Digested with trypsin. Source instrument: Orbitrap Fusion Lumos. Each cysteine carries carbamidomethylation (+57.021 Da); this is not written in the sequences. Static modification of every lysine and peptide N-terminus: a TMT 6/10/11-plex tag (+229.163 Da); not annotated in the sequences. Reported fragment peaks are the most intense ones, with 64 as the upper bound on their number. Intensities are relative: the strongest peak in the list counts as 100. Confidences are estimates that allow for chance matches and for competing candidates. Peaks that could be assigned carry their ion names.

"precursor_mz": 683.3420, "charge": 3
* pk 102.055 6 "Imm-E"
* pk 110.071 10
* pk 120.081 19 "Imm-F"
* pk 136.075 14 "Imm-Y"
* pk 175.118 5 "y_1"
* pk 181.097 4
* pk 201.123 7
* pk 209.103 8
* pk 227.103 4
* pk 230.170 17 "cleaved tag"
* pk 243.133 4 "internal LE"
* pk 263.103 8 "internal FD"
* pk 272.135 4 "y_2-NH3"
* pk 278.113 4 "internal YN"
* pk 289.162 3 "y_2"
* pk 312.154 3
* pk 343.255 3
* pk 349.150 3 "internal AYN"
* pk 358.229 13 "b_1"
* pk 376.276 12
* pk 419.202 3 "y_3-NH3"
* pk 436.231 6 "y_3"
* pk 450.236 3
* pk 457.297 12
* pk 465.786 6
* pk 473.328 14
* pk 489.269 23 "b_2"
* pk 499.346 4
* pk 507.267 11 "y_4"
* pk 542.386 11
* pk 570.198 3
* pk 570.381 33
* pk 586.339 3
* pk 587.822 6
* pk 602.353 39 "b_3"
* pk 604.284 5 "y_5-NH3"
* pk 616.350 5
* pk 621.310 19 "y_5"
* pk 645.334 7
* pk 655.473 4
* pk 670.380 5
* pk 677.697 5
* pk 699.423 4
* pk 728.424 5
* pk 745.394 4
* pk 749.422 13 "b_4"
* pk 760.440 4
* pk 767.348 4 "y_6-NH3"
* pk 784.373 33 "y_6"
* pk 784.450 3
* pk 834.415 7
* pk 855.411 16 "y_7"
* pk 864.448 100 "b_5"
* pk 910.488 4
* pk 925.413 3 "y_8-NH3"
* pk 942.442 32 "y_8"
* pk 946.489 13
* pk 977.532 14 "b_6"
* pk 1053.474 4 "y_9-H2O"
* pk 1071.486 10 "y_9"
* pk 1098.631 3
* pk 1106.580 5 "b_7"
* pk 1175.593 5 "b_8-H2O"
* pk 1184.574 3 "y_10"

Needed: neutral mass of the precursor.
Computed: 2047.004 Da. Method: (m/z − 1.00728) × 3.

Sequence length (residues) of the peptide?
Residues: 15.

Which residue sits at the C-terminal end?
Arginine (R).

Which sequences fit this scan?
QMLFDLESAYNAFNR, 0.99

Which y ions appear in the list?
y1, y2, y3, y4, y5, y6, y7, y8, y9 and y10.

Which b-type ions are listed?
b1, b2, b3, b4, b5, b6 and b7.

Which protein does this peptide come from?
Vacuolar protein sorting-associated protein 28 homolog (TCP11L2, A0ABI7VT40), residues 260 to 274.

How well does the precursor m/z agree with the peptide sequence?
The error is +0.3 ppm, given a calculated m/z of 683.3418.